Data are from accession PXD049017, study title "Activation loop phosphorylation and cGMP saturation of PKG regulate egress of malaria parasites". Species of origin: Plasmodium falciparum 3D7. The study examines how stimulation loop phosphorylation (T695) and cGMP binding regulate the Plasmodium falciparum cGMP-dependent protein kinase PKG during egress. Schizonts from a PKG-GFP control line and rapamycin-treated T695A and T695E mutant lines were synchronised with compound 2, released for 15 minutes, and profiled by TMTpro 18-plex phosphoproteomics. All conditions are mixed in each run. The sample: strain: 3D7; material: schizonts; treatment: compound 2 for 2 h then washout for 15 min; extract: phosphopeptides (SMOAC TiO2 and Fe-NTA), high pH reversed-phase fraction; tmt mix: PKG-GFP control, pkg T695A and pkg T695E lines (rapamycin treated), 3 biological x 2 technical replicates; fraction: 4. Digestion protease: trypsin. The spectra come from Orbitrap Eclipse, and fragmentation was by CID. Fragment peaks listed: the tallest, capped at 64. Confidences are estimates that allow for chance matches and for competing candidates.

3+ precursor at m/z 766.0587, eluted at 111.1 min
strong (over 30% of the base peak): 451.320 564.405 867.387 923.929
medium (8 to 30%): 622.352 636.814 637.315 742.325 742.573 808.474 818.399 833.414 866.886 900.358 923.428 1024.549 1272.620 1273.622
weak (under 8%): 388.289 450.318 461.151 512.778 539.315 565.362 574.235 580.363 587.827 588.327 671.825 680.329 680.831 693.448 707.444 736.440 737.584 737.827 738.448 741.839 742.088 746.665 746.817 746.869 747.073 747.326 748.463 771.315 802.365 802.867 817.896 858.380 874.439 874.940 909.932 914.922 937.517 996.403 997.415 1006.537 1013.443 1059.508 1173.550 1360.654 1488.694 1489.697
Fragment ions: 451.320 [y1]; 461.151 [internal SEDE]; 512.778 [y6(2+)]; 539.315 [b2]; 564.405 [y2]; 622.352 [b3-98]; 693.448 [y3]; 808.474 [y4]; 833.414 [b4]; 937.517 [y5]; 1006.537 [y6-18]; 1024.549 [y6]; 1059.508 [b6]; 1173.550 [b7]; 1272.620 [b8]; 1273.622 [b8 isotope]; 1488.694 [b10]; 1489.697 [b10 isotope]
Interpretation: (tmtpro)-SFT(ph)LPENVSEDEIK(tmtpro)
Confidence: probable
Close rivals: (tmtpro)-S(ph)FTLPENVSEDEIK(tmtpro) (unlikely)
PTMs: a TMTpro tag on the N-terminus, phosphorylation on T3 and a TMTpro tag on K14
Molecular formula: C86[13C]14H161N18[15N]4O36P
Precursor mass error: +0.4 ppm
Matched intensity: 43%
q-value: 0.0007
Protein: Small heat shock protein, putative (PF3D7_1304500, Q8IES0)